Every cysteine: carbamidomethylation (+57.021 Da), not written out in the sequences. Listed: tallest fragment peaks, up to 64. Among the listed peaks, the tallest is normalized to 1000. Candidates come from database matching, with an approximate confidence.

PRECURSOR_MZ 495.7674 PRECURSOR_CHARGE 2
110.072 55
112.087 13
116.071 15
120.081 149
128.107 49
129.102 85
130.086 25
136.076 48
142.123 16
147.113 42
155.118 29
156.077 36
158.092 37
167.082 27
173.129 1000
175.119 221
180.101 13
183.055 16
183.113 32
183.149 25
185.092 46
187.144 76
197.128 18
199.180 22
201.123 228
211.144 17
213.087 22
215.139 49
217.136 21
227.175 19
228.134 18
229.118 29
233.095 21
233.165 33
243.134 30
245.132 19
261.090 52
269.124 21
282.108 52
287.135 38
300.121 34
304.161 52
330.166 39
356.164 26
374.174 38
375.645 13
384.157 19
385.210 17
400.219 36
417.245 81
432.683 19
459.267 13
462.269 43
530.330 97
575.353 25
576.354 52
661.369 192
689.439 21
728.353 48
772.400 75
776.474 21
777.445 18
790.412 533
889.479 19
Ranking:
1) TVEMLLER, 99%
Modified residues: none | Chemical formula: C42H75N11O14S | Calculated monoisotopic mass: 989.5216 Da | Precursor mass error: -1.3 ppm | Share of listed intensity explained: 70% | Cleavages seen: 7 of 7 | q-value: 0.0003 | Order not shown by the fragments: none
Labelled peaks:
110.072 55 = unassigned
112.087 13 = immonium R-NH3
116.071 15 = unassigned
120.081 149 = unassigned
128.107 49 = unassigned
129.102 85 = unassigned
130.086 25 = unassigned
136.076 48 = unassigned
142.123 16 = unassigned
147.113 42 = unassigned
155.118 29 = unassigned
156.077 36 = unassigned
158.092 37 = y1-NH3
167.082 27 = unassigned
173.129 1000 = a2
175.119 221 = y1
180.101 13 = unassigned
183.055 16 = unassigned
183.113 32 = b2-H2O
183.149 25 = unassigned
185.092 46 = unassigned
187.144 76 = unassigned
197.128 18 = unassigned
199.180 22 = int(LL-CO)
201.123 228 = b2
211.144 17 = unassigned
213.087 22 = unassigned
215.139 49 = int(LE-CO)
217.136 21 = int(ML-CO)
227.175 19 = int(LL)
228.134 18 = unassigned
229.118 29 = int(VE)
233.095 21 = int(EM-CO)
233.165 33 = unassigned
243.134 30 = int(LE)
245.132 19 = int(ML)
261.090 52 = int(EM)
269.124 21 = unassigned
282.108 52 = unassigned
287.135 38 = y2-NH3
300.121 34 = unassigned
304.161 52 = y2
330.166 39 = b3
356.164 26 = int(EML-H2O)
374.174 38 = int(EML)
375.645 13 = unassigned
384.157 19 = unassigned
385.210 17 = unassigned
400.219 36 = y3-NH3
417.245 81 = y3
432.683 19 = unassigned
459.267 13 = unassigned
462.269 43 = unassigned
530.330 97 = y4
575.353 25 = unassigned
576.354 52 = unassigned
661.369 192 = y5
689.439 21 = unassigned
728.353 48 = unassigned
772.400 75 = y6-H2O
776.474 21 = unassigned
777.445 18 = unassigned
790.412 533 = y6
889.479 19 = y7

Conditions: Species listed for the study: Spodoptera frugiperda and Trichoplusia ni. Conditions of this sample: strain: Sf21; material: cells; extract: tryptic peptides, high pH reversed-phase prefractionated; method: MaxQuant Andromeda peak list, HCD FTMS. Digestion protease: trypsin. Processing: isotope clusters collapsed and converted to charge 1; other peaks left as measured.